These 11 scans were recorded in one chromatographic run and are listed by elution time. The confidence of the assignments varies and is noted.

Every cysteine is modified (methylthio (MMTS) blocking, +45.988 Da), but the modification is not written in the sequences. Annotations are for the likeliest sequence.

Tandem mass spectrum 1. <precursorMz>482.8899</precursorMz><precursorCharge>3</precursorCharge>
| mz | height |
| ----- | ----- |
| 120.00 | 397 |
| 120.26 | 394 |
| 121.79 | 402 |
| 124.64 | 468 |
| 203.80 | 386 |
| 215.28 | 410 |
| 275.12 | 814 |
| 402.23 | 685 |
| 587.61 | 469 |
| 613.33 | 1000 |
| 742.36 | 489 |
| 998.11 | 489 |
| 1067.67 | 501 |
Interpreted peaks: y4 (402.23) | y6 +PN (613.33) | y7 +E (742.36) | b2 +HH (275.12)
Peptide call: HHTEAEEPNGPTK
Certainty: probable, 85%

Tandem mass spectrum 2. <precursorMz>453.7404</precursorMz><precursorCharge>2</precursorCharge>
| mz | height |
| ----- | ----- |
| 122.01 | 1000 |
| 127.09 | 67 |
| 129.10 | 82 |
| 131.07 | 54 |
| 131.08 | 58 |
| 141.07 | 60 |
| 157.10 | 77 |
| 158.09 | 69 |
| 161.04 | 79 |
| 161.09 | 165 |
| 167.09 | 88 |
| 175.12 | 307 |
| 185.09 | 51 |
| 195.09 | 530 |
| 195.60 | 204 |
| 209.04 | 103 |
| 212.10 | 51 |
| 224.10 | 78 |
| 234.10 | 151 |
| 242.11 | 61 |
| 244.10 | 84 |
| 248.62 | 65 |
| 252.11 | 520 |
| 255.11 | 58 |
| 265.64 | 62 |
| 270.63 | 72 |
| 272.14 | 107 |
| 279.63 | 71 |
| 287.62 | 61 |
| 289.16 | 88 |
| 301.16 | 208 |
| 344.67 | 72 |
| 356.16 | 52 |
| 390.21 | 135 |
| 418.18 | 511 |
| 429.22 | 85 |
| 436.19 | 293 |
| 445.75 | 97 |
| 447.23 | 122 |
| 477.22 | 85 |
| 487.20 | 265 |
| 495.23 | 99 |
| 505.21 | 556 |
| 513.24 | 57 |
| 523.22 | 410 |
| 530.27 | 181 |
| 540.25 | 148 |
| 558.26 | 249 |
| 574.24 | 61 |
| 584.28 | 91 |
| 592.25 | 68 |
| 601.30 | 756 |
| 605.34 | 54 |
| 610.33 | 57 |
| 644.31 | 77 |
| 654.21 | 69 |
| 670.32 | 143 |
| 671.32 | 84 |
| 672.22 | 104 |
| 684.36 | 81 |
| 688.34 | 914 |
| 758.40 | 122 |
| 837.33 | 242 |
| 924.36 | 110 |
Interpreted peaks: nothing assigned
Peptide call: unknown

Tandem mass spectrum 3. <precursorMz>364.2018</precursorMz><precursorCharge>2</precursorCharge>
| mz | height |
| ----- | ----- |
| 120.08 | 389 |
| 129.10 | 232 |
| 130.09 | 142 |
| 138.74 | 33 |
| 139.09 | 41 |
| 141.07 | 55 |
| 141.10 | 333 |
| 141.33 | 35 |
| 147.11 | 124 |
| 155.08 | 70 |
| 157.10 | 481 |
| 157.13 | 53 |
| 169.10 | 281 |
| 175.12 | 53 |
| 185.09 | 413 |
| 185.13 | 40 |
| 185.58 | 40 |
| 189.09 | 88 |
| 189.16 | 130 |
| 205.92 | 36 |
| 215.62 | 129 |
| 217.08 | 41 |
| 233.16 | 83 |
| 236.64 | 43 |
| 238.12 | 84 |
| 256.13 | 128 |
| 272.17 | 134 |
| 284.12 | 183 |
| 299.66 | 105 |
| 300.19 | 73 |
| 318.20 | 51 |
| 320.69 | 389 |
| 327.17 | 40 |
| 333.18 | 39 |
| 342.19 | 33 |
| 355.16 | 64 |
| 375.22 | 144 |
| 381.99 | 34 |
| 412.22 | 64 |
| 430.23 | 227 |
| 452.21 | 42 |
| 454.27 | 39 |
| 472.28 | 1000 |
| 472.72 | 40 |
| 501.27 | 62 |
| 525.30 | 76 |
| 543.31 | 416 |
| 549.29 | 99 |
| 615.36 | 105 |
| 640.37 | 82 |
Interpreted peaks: y1 +K (147.11) | y4 +DLP (472.28) | y4²⁺ (236.64) | y5 +A (543.31) | y6 +P (640.37) | y6²⁺ (320.69) | b2 +SP (185.09) | b3 +A (256.13) | y1-H2O (129.10) | y1-NH3 (130.09) | y4-H2O (454.27) | y5-H2O (525.30) | b3-H2O (238.12) | a2 (157.10) | internal-PA-CO (141.10) | internal-PA (169.10) | internal-PAD (284.12)
Peptide call: SPADLPK
Certainty: uncertain, 45%

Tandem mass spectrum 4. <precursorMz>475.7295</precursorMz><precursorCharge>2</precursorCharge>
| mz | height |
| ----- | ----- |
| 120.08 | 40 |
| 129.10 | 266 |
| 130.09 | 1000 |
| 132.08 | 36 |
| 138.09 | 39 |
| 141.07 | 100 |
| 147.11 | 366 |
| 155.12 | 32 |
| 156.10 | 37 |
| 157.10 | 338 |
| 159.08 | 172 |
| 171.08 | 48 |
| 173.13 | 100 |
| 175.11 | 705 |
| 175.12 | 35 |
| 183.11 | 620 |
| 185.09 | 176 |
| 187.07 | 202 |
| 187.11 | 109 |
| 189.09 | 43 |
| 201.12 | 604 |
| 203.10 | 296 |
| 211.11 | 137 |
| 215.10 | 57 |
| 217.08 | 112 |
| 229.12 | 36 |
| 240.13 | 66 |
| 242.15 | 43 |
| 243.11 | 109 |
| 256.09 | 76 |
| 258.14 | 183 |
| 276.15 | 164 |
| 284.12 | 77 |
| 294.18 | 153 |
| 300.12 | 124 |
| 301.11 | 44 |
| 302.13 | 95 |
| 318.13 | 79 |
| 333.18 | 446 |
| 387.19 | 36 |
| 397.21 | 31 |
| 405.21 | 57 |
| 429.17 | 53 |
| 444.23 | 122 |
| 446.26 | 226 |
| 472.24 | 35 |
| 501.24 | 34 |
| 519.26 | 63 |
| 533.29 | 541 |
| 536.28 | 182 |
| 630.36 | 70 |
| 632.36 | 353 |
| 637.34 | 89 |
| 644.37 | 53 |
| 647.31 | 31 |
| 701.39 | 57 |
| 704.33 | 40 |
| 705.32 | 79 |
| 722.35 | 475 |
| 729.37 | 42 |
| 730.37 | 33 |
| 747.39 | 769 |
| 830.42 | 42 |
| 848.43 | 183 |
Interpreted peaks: y1 +K (147.11) | y2 +F (294.18) | y4 +NQ (536.28) | y6 +GE (722.35) | b2 +EV (229.12) | y1-H2O (129.10) | y1-NH3 (130.09) | y3-NH3 (405.21) | y4-NH3 (519.26) | y5-H2O (647.31) | y6-H2O (704.33) | y6-NH3 (705.32) | b2-H2O (211.11) | a2 (201.12) | a3 (258.14) | internal-GEN (301.11) | internal-GENQ (429.17) | imm F (120.08)
Peptide call: EVGENQFK
Certainty: favoured, 75%
Further peaks fit a co-eluting peptide: TTDVSLGEK [z=2] - b2 (203.10) | y2 (276.15) | b3 (318.13) | y3 (333.18) | y4 (446.26) | y5 (533.29) | y6 (632.36) | y7 (747.39) | y8 (848.43)

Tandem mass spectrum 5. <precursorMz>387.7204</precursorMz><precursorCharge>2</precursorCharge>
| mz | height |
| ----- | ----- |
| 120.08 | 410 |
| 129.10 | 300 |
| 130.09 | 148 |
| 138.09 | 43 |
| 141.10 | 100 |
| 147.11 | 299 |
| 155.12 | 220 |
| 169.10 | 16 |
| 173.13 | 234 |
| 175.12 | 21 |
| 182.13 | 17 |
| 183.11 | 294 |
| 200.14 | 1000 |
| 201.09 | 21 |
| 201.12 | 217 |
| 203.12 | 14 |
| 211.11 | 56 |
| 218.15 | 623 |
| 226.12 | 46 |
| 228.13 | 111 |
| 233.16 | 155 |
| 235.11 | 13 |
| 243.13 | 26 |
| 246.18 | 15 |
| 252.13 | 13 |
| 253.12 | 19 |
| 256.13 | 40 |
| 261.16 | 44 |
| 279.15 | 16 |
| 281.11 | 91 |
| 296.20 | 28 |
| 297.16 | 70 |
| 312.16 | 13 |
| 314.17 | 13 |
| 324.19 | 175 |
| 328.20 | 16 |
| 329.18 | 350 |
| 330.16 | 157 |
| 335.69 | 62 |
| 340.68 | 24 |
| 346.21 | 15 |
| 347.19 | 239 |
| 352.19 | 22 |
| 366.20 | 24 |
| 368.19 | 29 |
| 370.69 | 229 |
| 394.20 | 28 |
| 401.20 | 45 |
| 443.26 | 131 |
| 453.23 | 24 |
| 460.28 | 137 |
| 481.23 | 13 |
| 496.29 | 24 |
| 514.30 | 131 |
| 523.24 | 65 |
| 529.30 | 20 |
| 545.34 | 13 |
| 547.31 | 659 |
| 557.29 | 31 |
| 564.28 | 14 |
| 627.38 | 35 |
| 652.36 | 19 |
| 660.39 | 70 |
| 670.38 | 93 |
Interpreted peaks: y1 +K (147.11) | y2 +A (218.15) | y3 +E (347.19) | y4 +I (460.28) | y5 +S (547.31) | y6 +L (660.39) | b2 +NL (228.13) | b5 +SIE (557.29) | y1-H2O (129.10) | y1-NH3 (130.09) | y2-NH3 (201.12) | y3-H2O (329.18) | y3-NH3 (330.16) | y5-H2O (529.30) | b2-NH3 (211.11) | b3-H2O (297.16) | a2 (200.14) | internal-EA (201.09) | internal-IE (243.13) | internal-IEA (314.17) | internal-SIEA (401.20)
Peptide call: NLSIEAK
Certainty: secure, 98%

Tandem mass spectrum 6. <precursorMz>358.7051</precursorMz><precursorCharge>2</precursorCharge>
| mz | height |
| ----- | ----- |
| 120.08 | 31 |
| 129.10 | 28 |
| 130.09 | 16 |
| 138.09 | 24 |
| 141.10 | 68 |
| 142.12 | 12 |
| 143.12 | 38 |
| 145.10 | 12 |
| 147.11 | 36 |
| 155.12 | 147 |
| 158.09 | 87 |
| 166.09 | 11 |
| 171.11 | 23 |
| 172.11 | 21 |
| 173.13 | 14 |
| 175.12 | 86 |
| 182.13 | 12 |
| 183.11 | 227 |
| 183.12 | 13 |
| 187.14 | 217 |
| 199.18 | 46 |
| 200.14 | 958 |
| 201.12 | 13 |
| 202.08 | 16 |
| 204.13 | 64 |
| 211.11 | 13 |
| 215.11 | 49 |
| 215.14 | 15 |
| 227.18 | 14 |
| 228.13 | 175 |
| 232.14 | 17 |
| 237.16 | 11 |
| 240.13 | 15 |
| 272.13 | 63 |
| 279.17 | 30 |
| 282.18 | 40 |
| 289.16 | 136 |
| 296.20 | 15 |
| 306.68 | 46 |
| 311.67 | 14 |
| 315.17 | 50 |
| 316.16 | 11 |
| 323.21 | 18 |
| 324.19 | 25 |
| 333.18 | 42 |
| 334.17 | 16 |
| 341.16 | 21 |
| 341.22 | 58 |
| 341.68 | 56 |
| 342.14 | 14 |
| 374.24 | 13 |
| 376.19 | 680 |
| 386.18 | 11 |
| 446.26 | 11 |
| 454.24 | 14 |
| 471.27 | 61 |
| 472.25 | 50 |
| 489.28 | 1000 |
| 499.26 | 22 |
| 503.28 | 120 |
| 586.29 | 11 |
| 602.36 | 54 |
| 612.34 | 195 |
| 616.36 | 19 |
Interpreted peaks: y1 +R (175.12) | y2 +G (232.14) | y3 +G (289.16) | y4 +S (376.19) | y5 +L (489.28) | y6 +L (602.36) | b2 +NL (228.13) | b3 +L (341.22) | y1-NH3 (158.09) | y2-NH3 (215.11) | y3-NH3 (272.13) | y5-H2O (471.27) | y5-NH3 (472.25) | b2-NH3 (211.11) | b3-H2O (323.21) | b3-NH3 (324.19) | a2 (200.14) | internal-LS-CO (173.13) | internal-LS-H2O (183.11) | internal-LL-CO (199.18) | internal-LS (201.12) | internal-SGG (202.08) | internal-LL (227.18) | internal-LSGG (315.17)
Peptide call: NLLSGGR
Certainty: probable, 95%

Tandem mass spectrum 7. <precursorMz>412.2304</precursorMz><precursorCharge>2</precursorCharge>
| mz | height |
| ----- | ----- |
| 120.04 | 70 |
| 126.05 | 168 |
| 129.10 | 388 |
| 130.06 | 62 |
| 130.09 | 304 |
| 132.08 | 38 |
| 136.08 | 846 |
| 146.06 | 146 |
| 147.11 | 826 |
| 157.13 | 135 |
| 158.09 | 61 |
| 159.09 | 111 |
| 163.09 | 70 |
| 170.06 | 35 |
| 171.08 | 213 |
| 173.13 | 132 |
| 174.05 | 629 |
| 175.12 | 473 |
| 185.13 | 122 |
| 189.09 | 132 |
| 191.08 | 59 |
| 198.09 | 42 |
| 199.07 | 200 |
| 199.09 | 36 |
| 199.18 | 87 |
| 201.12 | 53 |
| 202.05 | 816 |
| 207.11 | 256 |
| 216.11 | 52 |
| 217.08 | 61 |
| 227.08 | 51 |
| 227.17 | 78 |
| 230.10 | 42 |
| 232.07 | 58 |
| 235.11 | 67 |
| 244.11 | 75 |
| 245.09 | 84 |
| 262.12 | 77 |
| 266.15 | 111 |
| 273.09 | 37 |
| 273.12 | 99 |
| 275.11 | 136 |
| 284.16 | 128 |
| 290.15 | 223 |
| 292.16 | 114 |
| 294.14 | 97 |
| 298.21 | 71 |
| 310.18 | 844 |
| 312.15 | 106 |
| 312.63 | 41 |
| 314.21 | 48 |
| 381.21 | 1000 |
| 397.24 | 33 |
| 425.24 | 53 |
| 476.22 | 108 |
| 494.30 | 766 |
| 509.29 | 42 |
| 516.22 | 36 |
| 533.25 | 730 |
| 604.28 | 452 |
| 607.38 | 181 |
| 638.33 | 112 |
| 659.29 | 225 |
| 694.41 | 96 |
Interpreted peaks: y1 +K (147.11) | y2 +Y (310.18) | y3 +A (381.21) | y4 +L (494.30) | y5 +I (607.38) | y6 +S (694.41) | b2 +ES (217.08) | y1-H2O (129.10) | y1-NH3 (130.09) | y2-H2O (292.16) | b2-H2O (199.07) | b3-H2O (312.15) | b4-H2O (425.24) | a2 (189.09) | internal-LA-CO (157.13) | internal-SI-CO (173.13) | internal-LA (185.13) | internal-IL-CO (199.18) | internal-SI (201.12) | internal-AY-CO (207.11) | internal-IL (227.17) | internal-AY (235.11) | internal-ILA (298.21) | internal-SIL (314.21) | imm Y (136.08)
Peptide call: ESILAYK
Certainty: secure, 98%

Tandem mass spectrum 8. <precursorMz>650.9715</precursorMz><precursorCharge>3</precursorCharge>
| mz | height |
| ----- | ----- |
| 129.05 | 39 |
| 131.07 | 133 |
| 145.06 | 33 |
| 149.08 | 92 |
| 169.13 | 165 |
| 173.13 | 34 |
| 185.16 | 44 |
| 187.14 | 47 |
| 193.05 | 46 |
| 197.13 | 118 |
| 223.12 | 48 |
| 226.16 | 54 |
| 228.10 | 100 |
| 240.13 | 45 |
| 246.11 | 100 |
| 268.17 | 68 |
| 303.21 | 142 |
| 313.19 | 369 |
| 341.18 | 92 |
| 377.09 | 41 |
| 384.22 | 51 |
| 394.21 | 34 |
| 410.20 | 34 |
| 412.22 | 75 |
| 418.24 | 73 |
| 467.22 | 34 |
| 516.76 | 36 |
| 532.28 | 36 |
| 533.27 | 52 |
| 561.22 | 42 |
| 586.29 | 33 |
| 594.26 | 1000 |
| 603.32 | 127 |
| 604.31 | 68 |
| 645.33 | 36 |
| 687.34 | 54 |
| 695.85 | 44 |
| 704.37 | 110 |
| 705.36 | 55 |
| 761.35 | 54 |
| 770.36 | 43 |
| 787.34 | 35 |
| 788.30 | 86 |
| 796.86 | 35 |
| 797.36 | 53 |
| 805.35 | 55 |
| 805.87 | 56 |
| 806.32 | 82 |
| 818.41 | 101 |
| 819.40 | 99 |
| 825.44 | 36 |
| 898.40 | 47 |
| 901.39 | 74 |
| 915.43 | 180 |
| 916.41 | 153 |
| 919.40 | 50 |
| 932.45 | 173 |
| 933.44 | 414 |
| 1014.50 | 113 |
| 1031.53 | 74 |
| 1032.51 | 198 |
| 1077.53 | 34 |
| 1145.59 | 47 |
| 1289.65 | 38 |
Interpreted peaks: nothing assigned
Peptide call: none found

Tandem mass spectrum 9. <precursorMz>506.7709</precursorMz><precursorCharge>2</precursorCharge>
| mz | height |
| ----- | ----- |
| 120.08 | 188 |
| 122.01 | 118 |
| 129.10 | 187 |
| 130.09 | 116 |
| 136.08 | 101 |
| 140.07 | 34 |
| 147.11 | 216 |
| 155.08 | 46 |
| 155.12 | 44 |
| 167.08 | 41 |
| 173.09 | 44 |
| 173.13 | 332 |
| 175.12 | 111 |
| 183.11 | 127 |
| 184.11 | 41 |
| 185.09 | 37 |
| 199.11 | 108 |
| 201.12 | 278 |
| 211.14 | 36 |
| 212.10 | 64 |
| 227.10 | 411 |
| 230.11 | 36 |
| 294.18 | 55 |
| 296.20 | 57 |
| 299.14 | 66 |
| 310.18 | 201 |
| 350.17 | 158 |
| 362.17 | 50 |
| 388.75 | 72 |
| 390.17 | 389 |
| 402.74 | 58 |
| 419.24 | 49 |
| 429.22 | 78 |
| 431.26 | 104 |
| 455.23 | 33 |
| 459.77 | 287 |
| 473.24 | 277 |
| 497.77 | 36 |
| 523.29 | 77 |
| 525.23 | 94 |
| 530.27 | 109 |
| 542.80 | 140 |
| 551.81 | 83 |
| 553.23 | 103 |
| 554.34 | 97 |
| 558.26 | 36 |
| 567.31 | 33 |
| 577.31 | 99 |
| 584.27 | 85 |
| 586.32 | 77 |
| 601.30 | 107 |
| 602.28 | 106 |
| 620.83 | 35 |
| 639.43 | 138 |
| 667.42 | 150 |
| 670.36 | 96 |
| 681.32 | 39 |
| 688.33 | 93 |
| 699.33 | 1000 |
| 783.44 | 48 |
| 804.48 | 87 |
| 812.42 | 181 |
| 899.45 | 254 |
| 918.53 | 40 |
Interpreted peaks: y1 +K (147.11) | y2 +Y (310.18) | y3 +Y (473.24) | y4 +E (602.28) | y5 +P (699.33) | y5²⁺ (350.17) | y6 +L (812.42) | y7 +S (899.45) | b2 +LS (201.12) | y1-H2O (129.10) | y1-NH3 (130.09) | y4-H2O (584.27) | y5-H2O (681.32) | b2-H2O (183.11) | b3-H2O (296.20) | a2 (173.13) | internal-PE-CO (199.11) | internal-LP (211.14) | internal-PE (227.10) | internal-PEY (390.17) | internal-PEYY (553.23) | imm Y (136.08)
Peptide call: LSLPEYYK
Certainty: secure, 99%

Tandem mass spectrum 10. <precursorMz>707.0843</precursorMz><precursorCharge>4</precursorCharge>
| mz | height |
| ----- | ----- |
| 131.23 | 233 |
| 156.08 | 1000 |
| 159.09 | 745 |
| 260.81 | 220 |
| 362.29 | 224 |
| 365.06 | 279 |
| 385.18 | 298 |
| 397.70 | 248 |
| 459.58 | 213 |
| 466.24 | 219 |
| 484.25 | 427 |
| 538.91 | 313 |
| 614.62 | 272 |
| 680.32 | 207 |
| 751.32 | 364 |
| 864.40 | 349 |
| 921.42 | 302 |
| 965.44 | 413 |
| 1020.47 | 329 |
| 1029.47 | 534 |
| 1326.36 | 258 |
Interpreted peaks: nothing assigned
Peptide call: not identified

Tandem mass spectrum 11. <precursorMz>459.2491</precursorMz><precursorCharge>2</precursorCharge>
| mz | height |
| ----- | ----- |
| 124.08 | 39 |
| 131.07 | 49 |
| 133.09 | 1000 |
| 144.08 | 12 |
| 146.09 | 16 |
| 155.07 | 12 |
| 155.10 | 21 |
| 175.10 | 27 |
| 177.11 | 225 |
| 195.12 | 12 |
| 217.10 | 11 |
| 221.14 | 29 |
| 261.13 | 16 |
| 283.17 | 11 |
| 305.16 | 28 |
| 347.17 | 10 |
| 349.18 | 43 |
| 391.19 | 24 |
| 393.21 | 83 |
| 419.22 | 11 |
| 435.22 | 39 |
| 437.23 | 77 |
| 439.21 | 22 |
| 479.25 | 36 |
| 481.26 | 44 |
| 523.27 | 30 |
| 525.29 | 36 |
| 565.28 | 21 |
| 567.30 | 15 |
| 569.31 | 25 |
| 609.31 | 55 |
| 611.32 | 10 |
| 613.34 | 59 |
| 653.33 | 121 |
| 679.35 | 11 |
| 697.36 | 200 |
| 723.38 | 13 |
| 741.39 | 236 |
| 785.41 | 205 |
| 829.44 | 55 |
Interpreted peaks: nothing assigned
Peptide call: no peptide assigned

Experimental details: Species sampled: Marchantia polymorpha. Proteolysis was carried out with trypsin. Spectra from Orbitrap Exploris 480, fragmentation method HCD.